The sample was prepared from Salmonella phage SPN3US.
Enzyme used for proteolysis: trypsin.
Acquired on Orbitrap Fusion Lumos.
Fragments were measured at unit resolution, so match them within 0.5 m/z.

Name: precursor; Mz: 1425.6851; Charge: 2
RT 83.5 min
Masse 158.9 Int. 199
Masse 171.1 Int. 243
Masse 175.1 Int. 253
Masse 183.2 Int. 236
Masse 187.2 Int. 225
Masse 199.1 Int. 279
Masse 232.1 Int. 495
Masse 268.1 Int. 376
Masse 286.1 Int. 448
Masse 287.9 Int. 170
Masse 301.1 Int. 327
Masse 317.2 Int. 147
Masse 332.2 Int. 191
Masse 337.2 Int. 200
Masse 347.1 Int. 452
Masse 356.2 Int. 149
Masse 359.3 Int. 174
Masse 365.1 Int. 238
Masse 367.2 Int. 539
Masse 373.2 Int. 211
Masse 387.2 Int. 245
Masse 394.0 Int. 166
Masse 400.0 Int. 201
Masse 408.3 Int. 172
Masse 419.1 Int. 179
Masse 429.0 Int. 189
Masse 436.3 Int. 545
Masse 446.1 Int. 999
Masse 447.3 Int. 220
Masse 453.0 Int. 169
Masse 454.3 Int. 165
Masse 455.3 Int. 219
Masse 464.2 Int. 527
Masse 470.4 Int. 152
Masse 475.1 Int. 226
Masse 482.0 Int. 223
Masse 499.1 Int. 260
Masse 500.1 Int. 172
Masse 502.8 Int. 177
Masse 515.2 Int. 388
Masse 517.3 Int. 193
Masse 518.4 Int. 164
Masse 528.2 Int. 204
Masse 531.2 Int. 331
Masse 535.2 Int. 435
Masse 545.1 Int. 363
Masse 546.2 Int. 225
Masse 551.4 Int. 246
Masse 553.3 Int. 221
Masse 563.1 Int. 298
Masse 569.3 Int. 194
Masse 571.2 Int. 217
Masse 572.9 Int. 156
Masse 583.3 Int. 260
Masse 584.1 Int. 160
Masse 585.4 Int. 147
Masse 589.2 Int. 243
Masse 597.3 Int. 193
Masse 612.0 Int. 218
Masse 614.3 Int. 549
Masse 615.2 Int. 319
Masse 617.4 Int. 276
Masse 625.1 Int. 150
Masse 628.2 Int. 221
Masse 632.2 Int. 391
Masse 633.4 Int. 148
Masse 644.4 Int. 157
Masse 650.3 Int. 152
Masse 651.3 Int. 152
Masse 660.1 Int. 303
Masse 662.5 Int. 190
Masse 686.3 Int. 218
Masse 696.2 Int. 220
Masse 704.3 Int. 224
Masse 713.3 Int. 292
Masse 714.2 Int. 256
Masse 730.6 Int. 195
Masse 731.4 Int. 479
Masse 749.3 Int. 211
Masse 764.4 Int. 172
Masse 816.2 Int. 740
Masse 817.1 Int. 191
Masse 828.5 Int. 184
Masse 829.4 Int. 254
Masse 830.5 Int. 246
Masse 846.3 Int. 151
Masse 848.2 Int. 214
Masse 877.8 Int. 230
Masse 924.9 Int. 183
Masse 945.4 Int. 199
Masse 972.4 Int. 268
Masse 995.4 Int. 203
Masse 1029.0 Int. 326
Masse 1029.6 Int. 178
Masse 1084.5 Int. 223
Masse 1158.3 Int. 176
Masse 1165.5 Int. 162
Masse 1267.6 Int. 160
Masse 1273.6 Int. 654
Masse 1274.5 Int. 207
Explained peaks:
175.1	y1 +R
232.1	y2 +G
347.1	y3 +D
475.1	y4 +Q
589.2	y5 +N
972.4	y10
1029.6	y11 +G
1273.6	y13 +PF
199.1	b2 +VV
286.1	b3 +S
499.1	b5 +VN
749.3	b7 +YS
945.4	b9 +VP
571.2	y5-H2O
268.1	b3-H2O
367.2	b4-H2O
644.4	b6-H2O
731.4	b7-H2O
171.1	a2
158.9	Imm-W
1274.5	y13 M+1
Ranked matches:
* VVSVNYSVPSWETEPFGGVGVANQDGR, 0.99
Theoretical neutral mass: 2849.3620 Da
Share of listed intensity explained: 25%
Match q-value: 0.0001